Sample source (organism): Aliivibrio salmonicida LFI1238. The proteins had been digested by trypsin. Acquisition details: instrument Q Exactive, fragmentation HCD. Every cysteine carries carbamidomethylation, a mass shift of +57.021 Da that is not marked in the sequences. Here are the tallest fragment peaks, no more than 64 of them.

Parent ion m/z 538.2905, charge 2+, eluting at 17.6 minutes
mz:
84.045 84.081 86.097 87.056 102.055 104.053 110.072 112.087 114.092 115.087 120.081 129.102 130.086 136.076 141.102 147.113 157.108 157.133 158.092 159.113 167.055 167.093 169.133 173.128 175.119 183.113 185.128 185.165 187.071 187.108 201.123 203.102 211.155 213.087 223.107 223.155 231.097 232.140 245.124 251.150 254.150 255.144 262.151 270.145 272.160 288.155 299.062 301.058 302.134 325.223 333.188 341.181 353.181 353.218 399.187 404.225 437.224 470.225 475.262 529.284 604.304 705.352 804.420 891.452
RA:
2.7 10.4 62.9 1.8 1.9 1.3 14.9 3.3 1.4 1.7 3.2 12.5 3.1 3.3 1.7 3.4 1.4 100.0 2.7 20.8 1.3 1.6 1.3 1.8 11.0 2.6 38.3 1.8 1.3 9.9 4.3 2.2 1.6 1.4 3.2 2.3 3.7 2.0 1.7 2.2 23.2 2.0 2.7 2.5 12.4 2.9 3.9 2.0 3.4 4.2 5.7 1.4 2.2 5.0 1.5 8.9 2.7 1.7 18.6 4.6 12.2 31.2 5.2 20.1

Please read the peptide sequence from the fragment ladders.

The 2+ precursor at m/z 538.2905 corresponds to a neutral mass of 1074.566 Da.

The y series is read from the C-terminus and starts from water plus a proton (19.018):
y1 175.119: +156.101 = R
y2 262.151: +87.032 = S
y3 333.188: +71.037 = A
y4 404.225: +71.037 = A
y5 475.262: +71.037 = A
y6 604.304: +129.042 = E
y7 705.352: +101.048 = T
y8 804.420: +99.068 = V
y9 891.452: +87.032 = S
Gap between the last y ion and the whole peptide (MH+): 184.12 = a gap that fits A + L/I (order open)

b ladder as read from the N-terminus, with a proton (1.007) as the base:
b2 185.128: +184.121 = a gap that fits A + L/I (order open)
b3 272.160: +87.032 = S

Partial sequence: [184.121]SVTEAAASR.

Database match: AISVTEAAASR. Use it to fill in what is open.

- AI: calculated 184.121, observed 184.121
Its calculated mass is 1074.567 Da, and the precursor gives 1074.566.

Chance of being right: 0.99
Identified fragments: 84.05 imm E-H2O, 86.10 imm L/I, 102.06 imm E, 112.09 imm R-NH3, 157.11 y1-H2O, 157.13 a2, 158.09 y1-NH3, 159.11 internal SV-CO, 173.13 internal IS-CO, 175.12 y1, 183.11 internal IS-H2O, 185.13 b2, 187.11 internal SV, 201.12 internal IS, 203.10 internal TE-CO, 213.09 internal TE-H2O, 231.10 internal TE, 245.12 y2-NH3, 254.15 b3-H2O, 262.15 y2, 270.15 internal SVT-H2O, 272.16 b3, 288.16 internal SVT, 302.13 internal TEA, 333.19 y3, 353.18 y7^2+, 353.22 b4-H2O, 404.23 y4, 437.22 y9-H2O^2+, 475.26 y5, 529.28 p-H2O^2+, 604.30 y6, 705.35 y7, 804.42 y8, 891.45 y9